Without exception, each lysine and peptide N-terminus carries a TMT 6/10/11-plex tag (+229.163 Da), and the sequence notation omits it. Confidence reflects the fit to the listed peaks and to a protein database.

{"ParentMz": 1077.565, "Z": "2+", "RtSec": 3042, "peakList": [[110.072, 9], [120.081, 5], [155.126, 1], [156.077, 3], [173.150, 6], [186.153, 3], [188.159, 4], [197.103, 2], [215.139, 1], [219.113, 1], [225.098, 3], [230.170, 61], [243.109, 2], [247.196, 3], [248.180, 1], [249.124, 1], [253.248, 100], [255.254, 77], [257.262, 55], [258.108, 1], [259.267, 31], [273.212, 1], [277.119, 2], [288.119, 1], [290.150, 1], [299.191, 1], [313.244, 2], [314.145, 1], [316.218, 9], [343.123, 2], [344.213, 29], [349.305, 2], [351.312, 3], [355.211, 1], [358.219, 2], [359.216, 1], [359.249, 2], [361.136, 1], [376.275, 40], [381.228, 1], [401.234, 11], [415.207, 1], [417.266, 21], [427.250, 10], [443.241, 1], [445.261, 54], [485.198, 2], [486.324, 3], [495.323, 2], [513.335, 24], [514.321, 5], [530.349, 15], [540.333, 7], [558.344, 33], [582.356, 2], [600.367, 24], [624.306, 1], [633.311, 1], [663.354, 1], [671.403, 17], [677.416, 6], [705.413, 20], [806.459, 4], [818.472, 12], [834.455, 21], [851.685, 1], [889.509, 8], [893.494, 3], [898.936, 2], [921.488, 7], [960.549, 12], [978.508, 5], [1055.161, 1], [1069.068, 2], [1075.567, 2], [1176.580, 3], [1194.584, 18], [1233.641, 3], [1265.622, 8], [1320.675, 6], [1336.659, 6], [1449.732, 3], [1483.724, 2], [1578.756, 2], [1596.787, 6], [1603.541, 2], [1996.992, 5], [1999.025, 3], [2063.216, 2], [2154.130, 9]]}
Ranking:
1) NTIFESGTDAAFASHK 99%
Molecular formula: C90[13C]8H150N22[15N]2O30
Backbone bonds with an ion: 15 of 15
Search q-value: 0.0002
Neutral mass: 2153.115 Da
Peaks accounted for: [(376.275, "y1"), (513.335, "y2"), (600.367, "y3"), (671.403, "y4"), (818.472, "y5"), (889.509, "y6"), (960.549, "y7"), (1075.567, "y8"), (1233.641, "y10"), (1320.675, "y11"), (1596.787, "y13"), (344.213, "b1"), (445.261, "b2"), (558.344, "b3"), (705.413, "b4"), (834.455, "b5"), (921.488, "b6"), (978.508, "b7"), (1194.584, "b9"), (1265.622, "b10"), (1336.659, "b11"), (1483.724, "b12"), (359.249, "y1-NH3"), (495.323, "y2-H2O"), (582.356, "y3-H2O"), (427.250, "b2-H2O"), (540.333, "b3-H2O"), (1176.580, "b9-H2O"), (316.218, "a1"), (417.266, "a2"), (530.349, "a3"), (677.416, "a4"), (806.459, "a5"), (893.494, "a6"), (2154.130, "precursor"), (197.103, "int(SH-CO)"), (215.139, "int(TI)"), (219.113, "int(AF)"), (225.098, "int(SH)"), (249.124, "int(FE-CO)"), (258.108, "int(DAA)"), (277.119, "int(FE)"), (288.119, "int(TDA)"), (290.150, "int(AAF)"), (361.136, "int(SGTD)"), (110.072, "imm H"), (120.081, "imm F"), (230.170, "tag ion")]

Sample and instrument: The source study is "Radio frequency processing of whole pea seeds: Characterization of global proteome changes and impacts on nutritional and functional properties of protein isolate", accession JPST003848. Species of origin: Lathyrus oleraceus subsp. oleraceus. Sample details: material: seed protein isolate. Peptides were produced with trypsin as the protease. Acquisition instrument: Q Exactive.